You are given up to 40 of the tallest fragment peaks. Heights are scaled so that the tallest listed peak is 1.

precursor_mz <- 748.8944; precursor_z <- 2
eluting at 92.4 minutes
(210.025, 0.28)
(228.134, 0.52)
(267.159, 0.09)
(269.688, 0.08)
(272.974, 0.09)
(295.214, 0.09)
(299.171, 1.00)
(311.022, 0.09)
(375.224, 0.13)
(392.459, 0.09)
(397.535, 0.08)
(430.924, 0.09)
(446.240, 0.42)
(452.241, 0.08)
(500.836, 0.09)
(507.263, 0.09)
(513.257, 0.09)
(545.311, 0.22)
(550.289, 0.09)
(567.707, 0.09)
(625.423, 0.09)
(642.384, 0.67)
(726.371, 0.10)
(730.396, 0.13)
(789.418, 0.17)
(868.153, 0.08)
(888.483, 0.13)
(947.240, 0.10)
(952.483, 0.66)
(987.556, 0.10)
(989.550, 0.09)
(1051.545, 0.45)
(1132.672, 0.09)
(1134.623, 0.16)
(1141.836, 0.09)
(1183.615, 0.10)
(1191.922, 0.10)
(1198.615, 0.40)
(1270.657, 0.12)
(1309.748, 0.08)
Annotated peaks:
375.224: y3 +VEK
642.384: y6 +PGI
789.418: y7 +M[Oxidation]
952.483: y8 +Y
1051.545: y9 +V
1198.615: y10 +F
228.134: b2 +[Carbamyl]-AL
299.171: b3 +A
446.240: b4 +F
545.311: b5 +V
888.483: y8-CH4SO
987.556: y9-CH4SO
1134.623: y10-CH4SO
Peptide candidates:
  [Carbamyl]-ALAFVYM[Oxidation]PGIVEK 90%
Formula: C70H109N15O19S
Precursor error: -0.2 ppm
Intensity explained: 65%
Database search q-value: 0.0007
Protein match: Large ribosomal subunit protein bL17 (rplQ, Q3ZZP5)
Taxon: Dehalococcoides mccartyi
Order not shown by the fragments: A1-L2, P8-I10, V11-K13

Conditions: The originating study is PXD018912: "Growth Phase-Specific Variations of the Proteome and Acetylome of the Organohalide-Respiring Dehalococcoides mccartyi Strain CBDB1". Sample: Dehalococcoides mccartyi CBDB1. Urea lysis with freeze/thaw and sonication, DTT/IAA, trypsin digestion, C18 desalting; acetyl-lysine peptides enriched with PTMScan antibody beads; nanoLC C18 100 min gradient, Orbitrap Fusion or Q Exactive HF, HCD data-dependent acquisition. Experimental condition: strain: CBDB1; material: cells; medium: carbonate-buffered synthetic medium with acetate, hydrogen and 1,2,3-trichlorobenzene. Protein digestion was performed with trypsin.